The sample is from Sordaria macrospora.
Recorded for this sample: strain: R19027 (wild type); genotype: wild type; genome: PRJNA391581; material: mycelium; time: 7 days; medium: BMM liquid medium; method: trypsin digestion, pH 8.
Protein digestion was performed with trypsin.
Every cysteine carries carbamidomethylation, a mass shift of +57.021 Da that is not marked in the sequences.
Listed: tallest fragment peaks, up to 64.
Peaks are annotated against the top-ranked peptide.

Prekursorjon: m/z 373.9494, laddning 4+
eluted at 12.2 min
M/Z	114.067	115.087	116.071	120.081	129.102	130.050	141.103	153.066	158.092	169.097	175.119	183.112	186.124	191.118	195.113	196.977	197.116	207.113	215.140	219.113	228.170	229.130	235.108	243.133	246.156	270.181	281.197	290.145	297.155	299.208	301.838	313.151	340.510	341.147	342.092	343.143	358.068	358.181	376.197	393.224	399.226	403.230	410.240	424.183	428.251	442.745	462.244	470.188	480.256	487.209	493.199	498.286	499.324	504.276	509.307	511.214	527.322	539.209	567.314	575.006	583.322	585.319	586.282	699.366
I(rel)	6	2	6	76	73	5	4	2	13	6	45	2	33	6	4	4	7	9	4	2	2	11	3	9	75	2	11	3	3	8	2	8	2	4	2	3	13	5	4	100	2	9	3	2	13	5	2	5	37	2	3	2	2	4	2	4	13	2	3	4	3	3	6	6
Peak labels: 393.224 [y_3] | 120.081 [imm. F] | 246.156 [y_2] | 175.119 [y_1] | 480.256 [y_4] | 186.124 [b_2] | 428.251 [b_4] | 158.092 [y_1-NH3] | 527.322 [b_5] | 281.197 [b_3-H2O] | 229.130 [y_2-NH3] | 243.133 [internal LE] | 207.113 [internal SF-CO] | 299.208 [b_3] | 197.116 [y_3++] | 191.118 [internal FA-CO] | 169.097 [b_2-NH3] | 442.745 [b_8++] | 215.140 [internal LE-CO] | 376.197 [y_3-NH3] | 141.103 [b_3-H2O++] | 410.240 [b_4-H2O] | 235.108 [internal SF] | 509.307 [b_5-H2O] | 219.113 [internal FA] | 228.170 [internal VK] | 499.324 [a_5] | 462.244 [y_4-H2O]
Potential peptides:
  GKLEVKDNESFAR, confident
Modified residues: none; Formula: C64H105N19O22; Calculated mass: 1491.7682 Da; Error: +0.2 ppm; Cleavages seen: 9 of 12; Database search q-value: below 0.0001; Neutral mass: 1491.768 Da